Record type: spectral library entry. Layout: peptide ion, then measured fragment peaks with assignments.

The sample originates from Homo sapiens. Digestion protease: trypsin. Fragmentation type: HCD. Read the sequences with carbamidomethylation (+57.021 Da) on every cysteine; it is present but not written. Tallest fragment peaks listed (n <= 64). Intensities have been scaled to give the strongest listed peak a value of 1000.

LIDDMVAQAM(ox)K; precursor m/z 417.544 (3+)
102.056=197
104.054=517 Imm-M
110.072=422
112.076=122
120.081=339
129.103=747 y1-H2O
130.087=378 y1-NH3
136.076=466
143.119=128
144.081=132
147.113=752 y1
148.076=80
150.059=170
157.134=207
159.092=219
171.150=218
173.129=119
175.120=344
183.077=73
190.053=216
199.181=685 a2
200.104=312
201.125=452
227.176=332 b2
229.119=196
230.150=128 y2-CH4SO
237.136=76
237.196=79
247.075=73
260.198=116
265.191=151
271.140=148 internal-AQA
278.166=182
288.203=142
294.148=224 y2
294.180=104
297.088=147
301.189=276 y3-CH4SO
342.203=137 b3
344.147=323 internal-IDD
360.159=124
362.103=494 internal-DDM
365.186=567 y3
412.222=328
429.246=130 y4-CH4SO
457.231=708 b4
461.171=79 internal-DDMV
475.183=381 internal-IDDM
476.223=313 y4-NH3
485.245=165
493.243=218 y4
495.245=124
496.250=187
500.284=892 y5-CH4SO
512.274=364
519.255=219
555.324=142
560.274=139 a5
564.285=1000 y5
588.266=215 b5
602.400=110
645.359=136
663.350=137 y6
832.414=156
Match probability: 99%